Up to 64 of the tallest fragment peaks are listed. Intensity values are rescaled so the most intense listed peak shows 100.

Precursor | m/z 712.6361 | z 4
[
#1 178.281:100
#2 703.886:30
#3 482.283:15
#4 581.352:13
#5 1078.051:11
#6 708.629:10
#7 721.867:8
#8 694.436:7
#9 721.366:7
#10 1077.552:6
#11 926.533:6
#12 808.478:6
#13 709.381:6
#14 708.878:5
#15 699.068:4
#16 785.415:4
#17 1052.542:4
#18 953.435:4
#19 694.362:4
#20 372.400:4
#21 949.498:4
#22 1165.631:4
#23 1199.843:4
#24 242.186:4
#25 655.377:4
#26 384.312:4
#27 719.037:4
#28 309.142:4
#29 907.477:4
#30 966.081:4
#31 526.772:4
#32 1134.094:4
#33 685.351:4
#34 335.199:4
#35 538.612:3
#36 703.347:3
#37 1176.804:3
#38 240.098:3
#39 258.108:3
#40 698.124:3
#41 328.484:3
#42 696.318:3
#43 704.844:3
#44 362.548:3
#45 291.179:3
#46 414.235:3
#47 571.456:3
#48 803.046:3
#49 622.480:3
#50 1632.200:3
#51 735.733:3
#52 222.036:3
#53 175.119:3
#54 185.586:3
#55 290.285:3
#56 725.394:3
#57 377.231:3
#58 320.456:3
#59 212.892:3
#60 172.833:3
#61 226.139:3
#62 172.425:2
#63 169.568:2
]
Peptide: LKEAEGLLTSGTSGPSINRELLEHAPK
Reliability: 40%
Competing matches: something else (60%)
Measured neutral mass: 2846.515 Da
Annotated peaks:
ion	m/z
b15++	721.37
b21++	1077.55
b22++	1134.09
b15++ iso1	721.87
b21++ iso1	1078.05

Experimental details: Source species: Bacillus subtilis subsp. subtilis str. 168. Experimental condition: strain: 168; material: cells, soluble proteome; treatment: in-cell crosslinking with DSSO; extract: crosslinked peptides enriched by cation exchange and size exclusion chromatography. Digest: trypsin. Run on Orbitrap Fusion Lumos.